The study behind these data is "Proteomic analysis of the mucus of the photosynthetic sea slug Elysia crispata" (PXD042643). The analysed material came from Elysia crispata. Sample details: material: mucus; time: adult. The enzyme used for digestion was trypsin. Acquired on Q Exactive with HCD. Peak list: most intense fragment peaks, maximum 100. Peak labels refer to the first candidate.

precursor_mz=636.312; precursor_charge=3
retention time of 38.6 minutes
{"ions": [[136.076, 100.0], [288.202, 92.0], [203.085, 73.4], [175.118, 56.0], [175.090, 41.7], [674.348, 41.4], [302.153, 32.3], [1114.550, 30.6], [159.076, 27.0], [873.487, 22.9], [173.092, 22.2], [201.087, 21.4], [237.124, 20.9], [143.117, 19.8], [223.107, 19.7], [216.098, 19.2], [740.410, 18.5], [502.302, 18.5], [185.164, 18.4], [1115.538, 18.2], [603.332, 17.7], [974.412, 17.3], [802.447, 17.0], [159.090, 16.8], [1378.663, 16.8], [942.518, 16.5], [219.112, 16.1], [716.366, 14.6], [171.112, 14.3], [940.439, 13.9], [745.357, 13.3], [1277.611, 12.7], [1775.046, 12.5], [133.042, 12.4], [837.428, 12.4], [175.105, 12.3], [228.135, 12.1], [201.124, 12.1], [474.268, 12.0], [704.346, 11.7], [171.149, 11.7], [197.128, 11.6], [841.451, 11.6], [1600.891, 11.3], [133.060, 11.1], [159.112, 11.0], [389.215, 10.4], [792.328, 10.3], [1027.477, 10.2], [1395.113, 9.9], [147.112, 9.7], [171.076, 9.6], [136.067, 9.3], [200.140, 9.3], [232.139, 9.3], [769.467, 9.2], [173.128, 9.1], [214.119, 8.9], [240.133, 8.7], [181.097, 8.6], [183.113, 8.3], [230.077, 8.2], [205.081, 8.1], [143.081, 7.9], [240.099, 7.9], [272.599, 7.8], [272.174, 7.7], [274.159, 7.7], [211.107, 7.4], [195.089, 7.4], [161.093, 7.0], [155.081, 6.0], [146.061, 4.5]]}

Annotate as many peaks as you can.
y1 +R 175.118; y3 +VD 389.215; y4 +L 502.302; y6 +HT 740.410; y7 +T 841.451; y10 +GDT 1114.550; y11 +Y 1277.611; y12 +T 1378.663; b2 +MA 203.085; b3 +V 302.153; y13-NH3^2+ 745.357; a2 175.090; a3 274.159; Y immonium 136.076

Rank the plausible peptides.
MAVVQTYGDTTHTLVDR
Confidence: highly likely, 90%
Competing matches: none in contention

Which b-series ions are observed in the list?
b2 and b3.